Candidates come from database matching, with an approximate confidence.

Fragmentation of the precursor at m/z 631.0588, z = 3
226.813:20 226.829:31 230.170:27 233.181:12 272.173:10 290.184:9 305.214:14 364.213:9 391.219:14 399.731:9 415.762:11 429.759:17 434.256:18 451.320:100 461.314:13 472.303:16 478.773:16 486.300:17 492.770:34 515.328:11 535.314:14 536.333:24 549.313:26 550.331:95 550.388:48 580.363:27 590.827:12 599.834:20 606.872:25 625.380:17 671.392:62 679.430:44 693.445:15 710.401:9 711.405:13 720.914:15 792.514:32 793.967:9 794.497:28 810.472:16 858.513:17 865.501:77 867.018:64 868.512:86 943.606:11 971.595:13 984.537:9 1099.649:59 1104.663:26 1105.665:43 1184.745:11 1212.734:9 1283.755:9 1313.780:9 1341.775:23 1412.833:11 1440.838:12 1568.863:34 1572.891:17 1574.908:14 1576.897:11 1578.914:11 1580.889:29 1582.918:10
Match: (+304.21)-RAPTQLQIEVK(+304.21) (very strong)
PTMs: a TMTpro tag on the N-terminus and a TMTpro tag on K11
Elemental formula: C72[13C]14H149N19[15N]4O23
Calculated mass: 1890.1548 Da
Precursor error: -0.1 ppm
Intensity explained: 42%
Cleavages seen: 7 of 10
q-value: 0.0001
From protein: Putative phosphodiesterase (glpQ, Q6MN75)
Protein positions: 91-101
Measured neutral mass: 1890.155 Da
Order taken from the database: A2-Q5
Annotation: 305.214 intact tag | 429.759 b5 2+ | 451.320 y1 | 461.314 b1 | 486.300 b6 2+ | 515.328 b2-NH3 | 550.331 b7 2+ | 550.388 y2 | 606.872 b8 2+ | 625.380 precursor-NH3 3+ | 671.392 b9 2+ | 679.430 y3 | 792.514 y4 | 858.513 b5 | 943.606 a6 | 971.595 b6 | 1099.649 b7 | 1184.745 a8 | 1212.734 b8 | 1313.780 a9 | 1341.775 b9 | 1412.833 y10-H2O | 1440.838 b10

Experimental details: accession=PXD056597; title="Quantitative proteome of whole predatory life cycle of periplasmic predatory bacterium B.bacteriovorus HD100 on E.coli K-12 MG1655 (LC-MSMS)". The sample comes from Bdellovibrio bacteriovorus HD100. Sample details: strain: HD100 and K-12 MG1655; material: cell pellet; genotype: wild type; medium: Ca/HEPES buffer. The enzyme used for digestion was trypsin. What were the spectra measured on? Orbitrap Fusion Lumos.